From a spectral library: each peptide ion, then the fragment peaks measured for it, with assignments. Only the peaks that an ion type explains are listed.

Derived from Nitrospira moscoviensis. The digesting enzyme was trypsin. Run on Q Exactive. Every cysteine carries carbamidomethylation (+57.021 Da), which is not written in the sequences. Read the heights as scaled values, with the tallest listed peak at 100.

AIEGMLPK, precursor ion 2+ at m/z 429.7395
70.065	31	Imm-P
84.045	3	Imm-E-H2O
84.081	15	Imm-K-NH3
86.097	100	Imm-L/I
101.107	3	Imm-K
102.055	4	Imm-E
104.053	14	Imm-M
129.101	20	y1-H2O
130.086	5	y1-NH3
147.112	13	y1
157.133	73	a2
185.128	14	b2
187.070	4	int. EG
211.143	3	int. LP
226.153	5	y2-H2O
244.164	47	y2
300.099	4	int. EGM-H2O
318.110	7	int. EGM
357.246	4	y3
545.312	5	y5
674.349	6	y6
ID confidence: almost certain

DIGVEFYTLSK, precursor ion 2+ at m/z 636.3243
120.081	8	Imm-F
129.102	23	y1-H2O
136.075	24	Imm-Y
147.113	11	y1
157.097	13	int. GV
201.122	100	a2
229.117	24	b2
234.143	16	y2
286.137	15	b3
448.273	11	y4
758.410	10	y6
887.436	16	y7
ID confidence: almost certain

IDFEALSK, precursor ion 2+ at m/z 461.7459
84.045	3	Imm-E-H2O
84.081	6	Imm-K-NH3
86.097	100	Imm-L/I
88.040	1	Imm-D
102.055	2	Imm-E
120.080	11	Imm-F
129.102	7	y1-H2O
130.086	3	y1-NH3
147.112	6	y1
201.086	2	int. EA
201.122	11	a2
216.134	2	y2-H2O
229.117	7	b2
234.143	10	y2
235.106	2	int. DF-CO
249.123	2	int. FE-CO
263.101	3	int. DF
277.117	5	int. FE
347.227	5	y3
348.154	7	int. FEA
392.143	6	int. DFE
418.264	6	y4
547.302	3	y5
576.264	1	b5
694.373	6	y6
809.393	6	y7
ID confidence: almost certain

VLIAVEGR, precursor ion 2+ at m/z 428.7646
72.081	32	Imm-V
84.045	1	Imm-E-H2O
86.097	100	Imm-L/I
112.087	2	Imm-R-NH3
143.117	1	int. AV-CO
157.133	6	int. IA-CO
158.091	3	y1-NH3
171.112	1	int. AV
175.118	6	y1
185.128	7	int. IA
185.164	32	a2
199.180	7	int. LI-CO
213.159	20	b2
215.113	2	y2-NH3
227.174	2	int. LI
232.139	10	y2
284.196	1	int. IAV
344.155	1	y3-NH3
361.181	3	y3
460.249	8	y4
531.285	21	y5
644.369	19	y6
757.448	2	y7
ID confidence: almost certain